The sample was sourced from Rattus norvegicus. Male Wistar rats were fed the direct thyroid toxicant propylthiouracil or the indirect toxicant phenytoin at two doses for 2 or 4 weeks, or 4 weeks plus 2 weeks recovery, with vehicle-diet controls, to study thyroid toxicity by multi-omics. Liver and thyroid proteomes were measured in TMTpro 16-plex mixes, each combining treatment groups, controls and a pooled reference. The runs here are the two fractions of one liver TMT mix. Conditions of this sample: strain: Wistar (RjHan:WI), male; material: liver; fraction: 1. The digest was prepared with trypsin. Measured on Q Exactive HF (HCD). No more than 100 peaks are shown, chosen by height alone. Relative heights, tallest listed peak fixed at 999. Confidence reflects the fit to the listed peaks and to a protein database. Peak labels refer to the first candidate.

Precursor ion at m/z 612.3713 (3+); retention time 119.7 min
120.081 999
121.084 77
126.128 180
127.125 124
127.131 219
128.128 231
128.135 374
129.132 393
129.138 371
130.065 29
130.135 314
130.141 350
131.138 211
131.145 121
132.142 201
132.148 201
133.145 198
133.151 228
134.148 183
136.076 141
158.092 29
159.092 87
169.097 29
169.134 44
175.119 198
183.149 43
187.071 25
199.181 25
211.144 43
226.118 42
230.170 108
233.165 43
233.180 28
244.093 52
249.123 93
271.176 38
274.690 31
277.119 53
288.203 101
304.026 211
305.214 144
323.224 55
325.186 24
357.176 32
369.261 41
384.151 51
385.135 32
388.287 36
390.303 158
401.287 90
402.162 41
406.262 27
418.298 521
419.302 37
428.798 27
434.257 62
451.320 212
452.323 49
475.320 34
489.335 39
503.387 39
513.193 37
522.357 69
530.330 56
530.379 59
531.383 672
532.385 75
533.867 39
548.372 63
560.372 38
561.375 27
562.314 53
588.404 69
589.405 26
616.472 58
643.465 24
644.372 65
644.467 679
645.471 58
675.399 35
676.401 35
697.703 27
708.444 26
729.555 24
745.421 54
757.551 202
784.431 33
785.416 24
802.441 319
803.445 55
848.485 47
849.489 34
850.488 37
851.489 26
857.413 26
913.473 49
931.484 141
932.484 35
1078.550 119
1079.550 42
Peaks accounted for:
mz,ion
175.119,y1
288.203,y2
401.287,y3
530.330,y4
644.372,y5
745.421,y6
802.441,y7
931.484,y8
1078.550,y9
418.298,b1
531.383,b2
644.467,b3
757.551,b4
158.092,y1-NH3
271.176,y2-NH3
784.431,y7-H2O
785.416,y7-NH3
913.473,y8-H2O
390.303,a1
503.387,a2
616.472,a3
729.555,a4
187.071,int(EG)
244.093,int(NE)
249.123,int(FE-CO)
277.119,int(FE)
357.176,int(NEI)
402.162,int(EGTN)
120.081,imm(F)
305.214,intact tag
126.128,reporter ion
127.125,reporter ion
127.131,reporter ion
128.128,reporter ion
128.135,reporter ion
129.132,reporter ion
129.138,reporter ion
130.135,reporter ion
130.141,reporter ion
131.138,reporter ion
131.145,reporter ion
132.142,reporter ion
132.148,reporter ion
133.145,reporter ion
133.151,reporter ion
134.148,reporter ion
121.084,imm(F) isotope
419.302,b1 isotope
532.385,b2 isotope
645.471,b3 isotope
803.445,y7 isotope
932.484,y8 isotope
1079.550,y9 isotope
Sequences that fit:
* [TMTpro]-ILLIFEGTNEILR	99%
Precursor error: +1.7 ppm; Matched intensity: 80%; Bonds covered: 12 of 12; Source protein: Complex I assembly factor ACAD9, mitochondrial (Acad9, B1WC61); Residues: 425-437; Protein's organism: Rattus norvegicus; Precursor neutral mass: 1834.092 Da; Order not shown by the fragments: none